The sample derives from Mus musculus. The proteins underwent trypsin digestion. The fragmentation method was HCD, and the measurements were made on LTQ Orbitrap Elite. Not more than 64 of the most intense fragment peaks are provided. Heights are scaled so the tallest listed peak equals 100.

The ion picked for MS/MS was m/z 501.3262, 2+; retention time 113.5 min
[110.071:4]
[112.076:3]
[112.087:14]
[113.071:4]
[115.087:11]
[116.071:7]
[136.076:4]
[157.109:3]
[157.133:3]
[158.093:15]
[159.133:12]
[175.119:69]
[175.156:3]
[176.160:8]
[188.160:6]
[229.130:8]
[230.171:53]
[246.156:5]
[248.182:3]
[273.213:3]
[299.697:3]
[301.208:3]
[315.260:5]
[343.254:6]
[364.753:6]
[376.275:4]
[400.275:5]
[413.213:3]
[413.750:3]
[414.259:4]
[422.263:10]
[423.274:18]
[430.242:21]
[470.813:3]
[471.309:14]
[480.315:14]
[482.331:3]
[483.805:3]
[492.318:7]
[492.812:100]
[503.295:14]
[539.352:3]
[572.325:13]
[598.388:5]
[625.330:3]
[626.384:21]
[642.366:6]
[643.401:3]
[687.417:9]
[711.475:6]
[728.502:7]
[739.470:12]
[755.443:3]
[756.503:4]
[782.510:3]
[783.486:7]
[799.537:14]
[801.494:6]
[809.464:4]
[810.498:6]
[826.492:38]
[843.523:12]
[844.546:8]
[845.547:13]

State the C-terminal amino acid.
R (arginine).

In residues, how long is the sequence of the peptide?
Length: 7 residues.

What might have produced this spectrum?
[+229.1629]-IRGSLAR (near certain, 98%)

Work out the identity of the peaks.
175.12 is y1+, 246.16 is y2+, 503.30 is y5+, 343.25 is b1+, 157.11 is y1-H2O+, 158.09 is y1-NH3+, 229.13 is y2-NH3+, 642.37 is y6-NH3+, 482.33 is b2-NH3+, 539.35 is b3-NH3+, 626.38 is b4-NH3+, 739.47 is b5-NH3+, 810.50 is b6-NH3+, 315.26 is a1+, 492.32 is precursor-H2O++, 492.81 is precursor-NH3++, 112.09 is imm. R-NH3, 230.17 is tag ion

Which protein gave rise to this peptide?
Small ribosomal subunit protein eS25 (Rps25, P62852), residues 79 to 85.

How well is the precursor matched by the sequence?
theoretical_mz=501.3245; error=+3.4 ppm.

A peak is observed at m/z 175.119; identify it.
m/z 175.119 is y1+: the last residue (R), charge 1+.